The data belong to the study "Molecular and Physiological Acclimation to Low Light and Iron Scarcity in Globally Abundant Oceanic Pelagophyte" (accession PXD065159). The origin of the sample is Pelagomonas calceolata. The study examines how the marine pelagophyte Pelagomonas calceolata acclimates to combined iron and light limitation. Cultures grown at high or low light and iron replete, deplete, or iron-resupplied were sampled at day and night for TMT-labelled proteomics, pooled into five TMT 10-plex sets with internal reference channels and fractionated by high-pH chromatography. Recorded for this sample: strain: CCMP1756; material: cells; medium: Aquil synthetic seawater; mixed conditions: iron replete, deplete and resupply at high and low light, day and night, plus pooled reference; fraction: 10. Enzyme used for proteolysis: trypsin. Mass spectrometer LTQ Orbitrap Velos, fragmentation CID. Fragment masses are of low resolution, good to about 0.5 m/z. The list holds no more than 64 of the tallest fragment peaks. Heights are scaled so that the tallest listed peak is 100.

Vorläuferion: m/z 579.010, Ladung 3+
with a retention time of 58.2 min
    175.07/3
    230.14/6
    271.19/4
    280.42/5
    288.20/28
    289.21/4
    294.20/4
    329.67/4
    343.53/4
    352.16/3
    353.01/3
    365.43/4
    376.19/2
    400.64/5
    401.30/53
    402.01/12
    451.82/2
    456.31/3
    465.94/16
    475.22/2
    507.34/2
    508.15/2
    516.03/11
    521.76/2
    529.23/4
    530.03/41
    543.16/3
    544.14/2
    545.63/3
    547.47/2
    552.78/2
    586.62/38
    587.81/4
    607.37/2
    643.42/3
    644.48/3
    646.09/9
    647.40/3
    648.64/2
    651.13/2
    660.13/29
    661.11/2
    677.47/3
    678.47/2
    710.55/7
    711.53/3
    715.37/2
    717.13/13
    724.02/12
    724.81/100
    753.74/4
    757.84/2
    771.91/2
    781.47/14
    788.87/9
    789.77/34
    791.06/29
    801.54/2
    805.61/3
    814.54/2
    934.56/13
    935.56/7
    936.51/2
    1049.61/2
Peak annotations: 175.07 -> y1, 271.19 -> y2-NH3, 288.20 -> y2, 294.20 -> b1(2+), 401.30 -> b3(2+), 465.94 -> b4(2+), 530.03 -> b5(2+), 586.62 -> b6(2+), 660.13 -> b7(2+), 677.47 -> y5, 678.47 -> y5 iso1, 724.81 -> b8(2+), 801.54 -> b3, 805.61 -> y6, 934.56 -> y7, 935.56 -> y7 iso1, 1049.61 -> y8
Likeliest peptide: [+229.1629]-K[+229.1629]VDEQLFELR, probability 99%
Mods: a TMT 6/10/11-plex tag on the N-terminus and a TMT 6/10/11-plex tag on K1; Chemical formula: C73[13C]8H133N17[15N]2O22; Bonds covered: 9 of 9; Neutral mass: 1734.008 Da